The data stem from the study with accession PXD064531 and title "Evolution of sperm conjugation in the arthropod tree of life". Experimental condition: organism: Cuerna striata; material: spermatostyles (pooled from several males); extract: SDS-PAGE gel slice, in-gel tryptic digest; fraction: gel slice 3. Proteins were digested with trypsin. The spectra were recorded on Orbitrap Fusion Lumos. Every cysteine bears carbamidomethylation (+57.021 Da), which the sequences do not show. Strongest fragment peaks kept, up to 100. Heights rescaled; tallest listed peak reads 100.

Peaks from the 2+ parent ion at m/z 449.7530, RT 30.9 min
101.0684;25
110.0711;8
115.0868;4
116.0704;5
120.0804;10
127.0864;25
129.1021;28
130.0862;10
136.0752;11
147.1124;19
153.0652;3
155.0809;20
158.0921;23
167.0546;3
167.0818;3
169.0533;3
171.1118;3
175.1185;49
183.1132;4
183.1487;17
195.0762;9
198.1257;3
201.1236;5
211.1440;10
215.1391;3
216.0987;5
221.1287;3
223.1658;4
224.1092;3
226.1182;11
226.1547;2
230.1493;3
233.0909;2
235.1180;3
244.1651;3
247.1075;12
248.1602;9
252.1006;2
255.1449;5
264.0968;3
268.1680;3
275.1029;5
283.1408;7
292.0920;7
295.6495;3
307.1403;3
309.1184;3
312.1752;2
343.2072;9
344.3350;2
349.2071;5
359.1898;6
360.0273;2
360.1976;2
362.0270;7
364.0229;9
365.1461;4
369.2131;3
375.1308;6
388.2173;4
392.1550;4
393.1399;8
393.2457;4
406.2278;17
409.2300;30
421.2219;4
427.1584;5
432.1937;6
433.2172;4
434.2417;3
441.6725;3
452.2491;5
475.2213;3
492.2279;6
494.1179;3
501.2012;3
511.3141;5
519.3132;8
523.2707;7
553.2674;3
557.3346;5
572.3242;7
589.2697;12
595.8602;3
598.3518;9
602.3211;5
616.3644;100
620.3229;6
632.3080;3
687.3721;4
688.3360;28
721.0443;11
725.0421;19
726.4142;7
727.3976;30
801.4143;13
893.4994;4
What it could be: {"GPQPLGTTK": "confident"}
Monoisotopic mass: 897.4920 Da
Precursor error: -0.6 ppm
Explained intensity: 36%
Bonds covered: 7 of 8
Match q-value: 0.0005
Precursor neutral mass: 897.491 Da
Residues whose order the peaks leave open: G1-P2
Annotated peaks:
127.09	a2
129.10	y1-18
130.09	y1-17
147.11	y1
155.08	b2
230.15	y2-18
248.16	y2
255.14	a3
283.14	b3
349.21	y3
369.21	int(PLGT)
388.22	y4-18
406.23	y4
519.31	y5
598.35	y6-18
616.36	y6
726.41	y7-18
727.40	y7-17